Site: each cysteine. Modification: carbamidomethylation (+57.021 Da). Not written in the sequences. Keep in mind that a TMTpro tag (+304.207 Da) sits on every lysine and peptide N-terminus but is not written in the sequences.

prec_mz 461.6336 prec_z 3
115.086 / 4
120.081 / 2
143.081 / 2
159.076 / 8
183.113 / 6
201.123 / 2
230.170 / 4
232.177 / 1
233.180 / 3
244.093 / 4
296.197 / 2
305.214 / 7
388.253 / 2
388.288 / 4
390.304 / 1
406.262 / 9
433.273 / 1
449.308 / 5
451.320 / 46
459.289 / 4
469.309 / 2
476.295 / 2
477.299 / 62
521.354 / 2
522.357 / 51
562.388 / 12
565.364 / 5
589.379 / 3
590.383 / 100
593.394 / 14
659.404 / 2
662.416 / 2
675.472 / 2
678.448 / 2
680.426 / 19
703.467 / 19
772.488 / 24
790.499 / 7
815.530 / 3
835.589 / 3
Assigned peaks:
| m/z | ion |
|---|---|
| 451.320 | y1 |
| 522.357 | y2 |
| 593.394 | y3 |
| 680.426 | y4 |
| 406.262 | b1 |
| 477.299 | b2 |
| 590.383 | b3 |
| 703.467 | b4 |
| 790.499 | b5 |
| 662.416 | y4-H2O |
| 388.253 | y5-H2O(2+) |
| 459.289 | b2-H2O |
| 772.488 | b5-H2O |
| 449.308 | a2 |
| 562.388 | a3 |
| 675.472 | a4 |
| 115.086 | internal-AA-CO |
| 143.081 | internal-AA |
| 159.076 | internal-SA |
| 183.113 | internal-LS-H2O |
| 201.123 | internal-LS |
| 305.214 | tag ion |
Putative peptide: TALLSAAK
Assignment confidence: 0.99
Mods: only the fixed ones
Formula: C50[13C]14H113N11[15N]4O17
Calculated mass: 1381.8790 Da
Explained intensity: 90%
Source protein: Diacylglycerol lipase-alpha (Dagla, Q5YLM1)
Neutral mass: 1381.879 Da
Stretches of unproven order: none

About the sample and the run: The specimen is from Rattus norvegicus. Conditions of this sample: material: hippocampus; time: aged (70 weeks old at start); tmt mix: ethanol gavage and water gavage rats; fraction: 18. Proteins were cut into peptides with trypsin. Instrument | Q Exactive HF.